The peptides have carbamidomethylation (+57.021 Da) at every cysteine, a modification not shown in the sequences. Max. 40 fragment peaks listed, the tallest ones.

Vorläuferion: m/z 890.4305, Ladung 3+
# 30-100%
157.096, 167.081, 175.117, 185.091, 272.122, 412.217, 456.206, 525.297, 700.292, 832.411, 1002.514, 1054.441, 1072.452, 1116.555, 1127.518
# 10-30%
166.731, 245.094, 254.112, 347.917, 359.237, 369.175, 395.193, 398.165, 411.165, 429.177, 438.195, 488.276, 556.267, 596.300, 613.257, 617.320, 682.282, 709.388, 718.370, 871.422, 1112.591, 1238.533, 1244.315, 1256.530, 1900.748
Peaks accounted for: 157.10 [a2], 167.08 [b2-H2O], 175.12 [y1], 185.09 [b2], 245.09 [internal-PM[Oxidation]], 254.11 [b3-H2O], 272.12 [b3], 359.24 [y3], 369.18 [b4], 412.22 [internal-PSLN], 429.18 [internal-PSPM[Oxidation]], 438.20 [b5-H2O], 456.21 [b5], 488.28 [y4], 525.30 [internal-PSLNL], 596.30 [internal-PSPSLN], 613.26 [internal-PSPM[Oxidation]PS], 617.32 [y5], 682.28 [b7-H2O], 700.29 [b7], 718.37 [y6], 832.41 [y7], 871.42 [y8-H2O], 1002.51 [y9], 1054.44 [b11-H2O], 1072.45 [b11], 1116.56 [y10], 1238.53 [b13-H2O], 1256.53 [b13]
Peptide candidates:
- PSSPSPM[Oxidation]PSSTPSPSLNLGNTEEAIR 0.99
PTMs: oxidation on M7 | Calculated monoisotopic mass: 2668.2650 Da | Mass error: +1.7 ppm | Share of listed intensity explained: 83% | Protein: Caveolae-associated protein 2 (CAVIN2, O95810) | Position in protein: 23-48 | Organism: Homo sapiens | Measured neutral mass: 2668.270 Da | Stretches of unproven order: P1-S2, P6-M7, P8-T11, P12-S13, P14-L16, L18-G19, A24-I25

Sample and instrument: The analysed material came from Homo sapiens. The proteins were cleaved with trypsin. Ions fragmented via HCD.